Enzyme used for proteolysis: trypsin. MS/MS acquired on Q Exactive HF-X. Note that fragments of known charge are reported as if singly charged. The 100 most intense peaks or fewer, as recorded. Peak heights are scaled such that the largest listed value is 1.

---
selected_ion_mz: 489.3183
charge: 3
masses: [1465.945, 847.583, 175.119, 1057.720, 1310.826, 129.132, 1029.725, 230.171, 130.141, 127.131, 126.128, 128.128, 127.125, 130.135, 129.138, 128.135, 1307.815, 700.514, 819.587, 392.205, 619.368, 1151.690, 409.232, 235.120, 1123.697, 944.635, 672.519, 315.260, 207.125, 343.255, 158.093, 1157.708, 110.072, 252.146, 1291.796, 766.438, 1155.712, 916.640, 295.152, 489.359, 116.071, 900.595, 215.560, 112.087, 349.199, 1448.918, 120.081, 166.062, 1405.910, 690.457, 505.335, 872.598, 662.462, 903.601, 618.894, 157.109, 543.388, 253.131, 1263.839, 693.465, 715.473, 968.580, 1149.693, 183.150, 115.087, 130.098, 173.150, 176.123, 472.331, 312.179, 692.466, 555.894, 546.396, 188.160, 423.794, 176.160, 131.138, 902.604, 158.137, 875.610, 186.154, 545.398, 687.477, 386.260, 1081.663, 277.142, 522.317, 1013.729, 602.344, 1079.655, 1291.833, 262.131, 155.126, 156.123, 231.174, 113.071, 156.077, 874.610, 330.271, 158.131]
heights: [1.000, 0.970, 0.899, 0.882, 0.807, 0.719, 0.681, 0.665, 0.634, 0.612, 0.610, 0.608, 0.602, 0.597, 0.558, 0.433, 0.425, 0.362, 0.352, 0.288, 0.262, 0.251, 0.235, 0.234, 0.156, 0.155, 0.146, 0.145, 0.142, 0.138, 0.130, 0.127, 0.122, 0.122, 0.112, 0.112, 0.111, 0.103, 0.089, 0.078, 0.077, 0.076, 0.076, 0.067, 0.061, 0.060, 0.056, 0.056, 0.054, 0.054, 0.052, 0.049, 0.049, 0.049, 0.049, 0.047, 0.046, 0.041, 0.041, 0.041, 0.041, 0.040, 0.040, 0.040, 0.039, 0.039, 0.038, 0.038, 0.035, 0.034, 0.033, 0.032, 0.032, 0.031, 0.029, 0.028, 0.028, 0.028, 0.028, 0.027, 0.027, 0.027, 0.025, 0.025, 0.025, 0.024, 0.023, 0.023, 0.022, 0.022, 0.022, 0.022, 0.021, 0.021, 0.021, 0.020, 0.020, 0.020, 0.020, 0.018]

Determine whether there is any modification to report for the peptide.
Yes, report a TMT 6/10/11-plex tag on the N-terminus and a TMT 6/10/11-plex tag on K2.

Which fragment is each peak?
175.119,y1
312.179,y2
409.232,y3
522.317,y4
619.368,y5
766.438,y6
1123.697,y7
343.255,b1
700.514,b2
847.583,b3
944.635,b4
1057.720,b5
1291.833,b7
157.109,y1-H2O
158.093,y1-NH3
295.152,y2-NH3
392.205,y3-NH3
602.344,y5-NH3
315.260,a1
672.519,a2
819.587,a3
916.640,a4
1029.725,a5
1263.839,a7
1465.945,p
207.125,int PH-CO
235.120,int PH
505.335,int K[+229.1629]F
715.473,int K[+229.1629]FPL
110.072,imm. H
112.087,imm. R-NH3
120.081,imm. F
230.171,cleaved tag
126.128,reporter
127.125,reporter
127.131,reporter
128.128,reporter
128.135,reporter
129.132,reporter
129.138,reporter
130.135,reporter
130.141,reporter
131.138,reporter
176.123,y1 isotope
231.174,cleaved tag isotope

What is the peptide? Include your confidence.
[+229.1629]-IK[+229.1629]FPLPHR (prob. 99%)

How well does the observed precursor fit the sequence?
Since the calculated m/z is 489.3184, the error works out to -0.3 ppm.

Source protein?
Large ribosomal subunit protein eL20 (RPL18A, Q02543), residues 150 to 157.

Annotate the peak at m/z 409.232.
What appears at m/z 409.232 is y3, namely the last 3 residues (PHR), charge 1+.

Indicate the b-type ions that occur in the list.
b1, b2, b3, b4, b5 and b7.